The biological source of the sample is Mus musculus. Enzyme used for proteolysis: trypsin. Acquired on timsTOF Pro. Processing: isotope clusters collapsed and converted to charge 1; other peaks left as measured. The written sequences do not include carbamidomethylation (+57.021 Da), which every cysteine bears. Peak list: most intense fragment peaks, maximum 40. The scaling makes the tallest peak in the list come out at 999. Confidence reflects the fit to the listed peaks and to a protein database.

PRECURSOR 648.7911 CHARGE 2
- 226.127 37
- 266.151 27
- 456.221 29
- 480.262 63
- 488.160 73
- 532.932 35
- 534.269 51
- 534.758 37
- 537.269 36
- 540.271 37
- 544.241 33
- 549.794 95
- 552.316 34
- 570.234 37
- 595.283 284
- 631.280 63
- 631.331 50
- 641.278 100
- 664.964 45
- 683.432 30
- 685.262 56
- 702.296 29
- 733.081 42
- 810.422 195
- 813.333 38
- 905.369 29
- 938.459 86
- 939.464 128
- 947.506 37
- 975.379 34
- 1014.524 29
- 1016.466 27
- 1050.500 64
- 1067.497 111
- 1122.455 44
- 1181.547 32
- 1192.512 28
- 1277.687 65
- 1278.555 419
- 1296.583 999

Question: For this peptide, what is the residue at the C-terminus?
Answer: R (arginine).

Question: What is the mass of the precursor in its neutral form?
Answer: In daltons, 1295.568, from (m/z − 1.00728) × 2.

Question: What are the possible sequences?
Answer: DNEEK(+86.04)DSAFR
Conf.: 90%
Not ruled out: none

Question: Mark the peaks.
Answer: y5 = 595.283, y8 = 1067.497, y7 = 938.459, b4 = 488.160, y4 = 480.262, b5-NH3 = 685.262, b9 = 1122.455, b8 = 975.379, y9 = 1181.547, b5 = 702.296

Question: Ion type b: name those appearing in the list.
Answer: b4, b5, b8 and b9.